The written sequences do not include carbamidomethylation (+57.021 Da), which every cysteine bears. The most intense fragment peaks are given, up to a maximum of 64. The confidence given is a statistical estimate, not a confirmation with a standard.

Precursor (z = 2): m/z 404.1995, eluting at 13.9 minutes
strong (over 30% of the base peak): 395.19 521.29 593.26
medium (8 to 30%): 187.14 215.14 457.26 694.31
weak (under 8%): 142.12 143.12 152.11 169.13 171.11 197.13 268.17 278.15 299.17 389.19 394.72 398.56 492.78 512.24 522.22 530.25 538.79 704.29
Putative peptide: LTADEMK [confident, 99%]
PTMs: none; Elemental formula: C33H58N8O13S; Matched intensity: 57%; Bond coverage: 4 of 6; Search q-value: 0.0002; Precursor neutral mass: 806.384 Da; Residues the ladder does not order: D4-E5, M6-K7
Peak annotations: 187.14 = a2, 197.13 = b2-H2O, 215.14 = b2, 268.17 = b3-H2O, 278.15 = y2, 389.19 = y3-H2O, 395.19 = p-H2O²⁺, 512.24 = b5-H2O, 522.22 = y4, 530.25 = b5, 593.26 = y5, 694.31 = y6

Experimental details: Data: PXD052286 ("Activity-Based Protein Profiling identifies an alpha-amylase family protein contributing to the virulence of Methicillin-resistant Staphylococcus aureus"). Source organism: Staphylococcus aureus. Conditions of this sample: strain: USA300 JE2; material: cells; medium: tryptic soy agar with 100 mM MgCl2; time: 24 h growth; extract: streptavidin enrichment of probe-labelled proteins. The protein sample was treated with trypsin for digestion. Data were collected with CID fragmentation on LTQ Orbitrap.